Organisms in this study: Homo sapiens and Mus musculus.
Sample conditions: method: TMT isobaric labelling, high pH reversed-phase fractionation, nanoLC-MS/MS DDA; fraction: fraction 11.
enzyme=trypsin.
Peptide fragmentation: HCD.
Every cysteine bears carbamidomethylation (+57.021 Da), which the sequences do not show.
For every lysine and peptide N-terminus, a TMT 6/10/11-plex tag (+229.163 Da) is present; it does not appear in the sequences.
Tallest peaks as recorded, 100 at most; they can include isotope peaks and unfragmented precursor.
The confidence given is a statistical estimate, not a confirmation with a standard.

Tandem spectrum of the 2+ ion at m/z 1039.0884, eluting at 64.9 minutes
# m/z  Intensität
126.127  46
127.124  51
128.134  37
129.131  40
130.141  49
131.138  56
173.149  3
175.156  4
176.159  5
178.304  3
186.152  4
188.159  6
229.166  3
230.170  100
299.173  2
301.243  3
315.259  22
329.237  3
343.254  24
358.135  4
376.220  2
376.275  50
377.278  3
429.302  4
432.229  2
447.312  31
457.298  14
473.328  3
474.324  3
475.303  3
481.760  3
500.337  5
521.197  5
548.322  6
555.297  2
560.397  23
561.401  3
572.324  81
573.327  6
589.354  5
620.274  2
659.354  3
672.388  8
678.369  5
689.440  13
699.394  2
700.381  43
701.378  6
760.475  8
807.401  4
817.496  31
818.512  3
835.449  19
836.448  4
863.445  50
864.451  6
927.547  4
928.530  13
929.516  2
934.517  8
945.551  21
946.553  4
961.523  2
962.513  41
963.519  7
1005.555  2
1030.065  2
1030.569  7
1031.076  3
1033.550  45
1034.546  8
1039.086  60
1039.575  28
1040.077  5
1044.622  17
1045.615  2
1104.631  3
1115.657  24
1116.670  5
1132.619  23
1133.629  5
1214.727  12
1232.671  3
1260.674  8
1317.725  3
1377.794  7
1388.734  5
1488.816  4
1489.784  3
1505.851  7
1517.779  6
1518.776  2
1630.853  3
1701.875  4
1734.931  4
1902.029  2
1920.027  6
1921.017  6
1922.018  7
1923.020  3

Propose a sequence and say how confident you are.
  INDQYVAVQGAELAK (prob. 0.99)

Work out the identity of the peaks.
y1+	376.275
y2+	447.312
y3+	560.397
y4+	689.440
y5+	760.475
y6+	817.496
y7+	945.551
y8+	1044.622
y9+	1115.657
y10+	1214.727
y11+	1377.794
y12+	1505.851
y14+	1734.931
b1+	343.254
b2+	457.298
b3+	572.324
b4+	700.381
b5+	863.445
b6+	962.513
b7+	1033.550
b8+	1132.619
b9+	1260.674
b11+	1388.734
b12+	1517.779
b13+	1630.853
y7-H2O+	927.547
y7-NH3+	928.530
y12-NH3+	1488.816
b3-NH3+	555.297
a1+	315.259
a2+	429.302
a4+	672.388
a5+	835.449
a6+	934.517
a7+	1005.555
a12+	1489.784
precursor-NH3++	1030.569
precursor++	1039.086
int AVQ	299.173
int NDQ	358.135
int NDQY	521.197
tag ion	230.170
reporter ion	126.127
reporter ion	127.124
reporter ion	128.134
reporter ion	129.131
reporter ion	130.141
reporter ion	131.138
y1+ M+1	377.278
y3+ M+1	561.401
b3+ M+1	573.327
a5+ M+1	836.448
b5+ M+1	864.451
y7+ M+1	946.553
b6+ M+1	963.519
precursor-NH3++ M+1	1031.076
b7+ M+1	1034.546
y9+ M+1	1116.670
b8+ M+1	1133.629
b12+ M+1	1518.776

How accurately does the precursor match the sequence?
Expected m/z 1039.0883; deviation +0.1 ppm.

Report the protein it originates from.
Transmembrane protein 168 (Tmem168, Q91VX9, Mus musculus), residues 559 to 573.